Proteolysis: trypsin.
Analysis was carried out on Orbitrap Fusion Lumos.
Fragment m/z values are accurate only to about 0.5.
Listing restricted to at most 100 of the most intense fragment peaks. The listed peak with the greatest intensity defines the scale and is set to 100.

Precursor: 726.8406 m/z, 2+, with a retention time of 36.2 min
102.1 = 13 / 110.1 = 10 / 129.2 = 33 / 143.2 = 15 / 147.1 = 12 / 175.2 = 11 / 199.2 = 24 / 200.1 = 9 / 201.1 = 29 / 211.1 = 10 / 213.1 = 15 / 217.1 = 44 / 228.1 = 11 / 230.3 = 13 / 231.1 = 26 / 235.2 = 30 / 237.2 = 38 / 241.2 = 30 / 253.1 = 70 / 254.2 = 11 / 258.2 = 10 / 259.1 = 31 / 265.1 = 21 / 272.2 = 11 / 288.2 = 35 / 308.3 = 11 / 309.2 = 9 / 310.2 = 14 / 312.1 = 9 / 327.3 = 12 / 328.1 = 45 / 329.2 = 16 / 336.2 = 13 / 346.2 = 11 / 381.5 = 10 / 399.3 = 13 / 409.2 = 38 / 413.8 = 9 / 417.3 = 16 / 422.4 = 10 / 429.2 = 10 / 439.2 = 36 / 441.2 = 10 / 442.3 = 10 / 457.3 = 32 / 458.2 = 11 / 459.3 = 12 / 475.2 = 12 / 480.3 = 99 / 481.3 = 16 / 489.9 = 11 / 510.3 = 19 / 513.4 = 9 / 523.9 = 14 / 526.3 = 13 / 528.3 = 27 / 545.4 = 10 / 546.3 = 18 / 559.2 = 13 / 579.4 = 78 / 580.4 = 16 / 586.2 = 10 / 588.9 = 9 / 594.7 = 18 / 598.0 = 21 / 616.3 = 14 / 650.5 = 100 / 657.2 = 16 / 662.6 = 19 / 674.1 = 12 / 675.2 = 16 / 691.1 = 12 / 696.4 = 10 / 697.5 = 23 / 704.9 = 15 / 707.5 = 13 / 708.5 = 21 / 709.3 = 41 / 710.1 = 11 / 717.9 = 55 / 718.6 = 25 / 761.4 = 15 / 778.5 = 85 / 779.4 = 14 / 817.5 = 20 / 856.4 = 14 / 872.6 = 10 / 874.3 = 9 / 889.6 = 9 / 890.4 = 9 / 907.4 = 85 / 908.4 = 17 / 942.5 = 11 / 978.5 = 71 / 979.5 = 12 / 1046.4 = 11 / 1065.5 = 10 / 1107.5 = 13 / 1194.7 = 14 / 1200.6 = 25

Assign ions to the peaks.
253.1 (y2), 409.2 (y3), 480.3 (y4), 579.4 (y5), 650.5 (y6), 778.5 (y7), 907.4 (y8), 978.5 (y9), 489.9 (y9²⁺), 1107.5 (y10), 1194.7 (y11), 598.0 (y11²⁺), 662.6 (y12²⁺), 259.1 (b2), 346.2 (b3), 475.2 (b4), 546.3 (b5), 675.2 (b6), 874.3 (b8), 1200.6 (b11), 235.2 (y2-H2O), 761.4 (y7-NH3), 241.2 (b2-H2O), 328.1 (b3-H2O), 457.3 (b4-H2O), 528.3 (b5-H2O), 856.4 (b8-H2O), 102.1 (a1), 231.1 (a2), 717.9 (prec-H2O²⁺), 110.1 (H immonium), 458.2 (b4-H2O isotope), 481.3 (y4 isotope), 580.4 (y5 isotope), 779.4 (y7 isotope), 908.4 (y8 isotope), 979.5 (y9 isotope)

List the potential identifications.
- EESEAEQAVARPH	confident

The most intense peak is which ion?
m/z 650.5 corresponds to y6, i.e. the last 6 residues (AVARPH), charge 1+.

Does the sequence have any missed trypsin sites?
No missed cleavages.

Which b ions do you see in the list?
b2, b3, b4, b5, b6, b8 and b11.

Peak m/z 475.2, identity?
The ion at m/z 475.2 is b4, corresponding to the first 4 residues (EESE), charge 1+.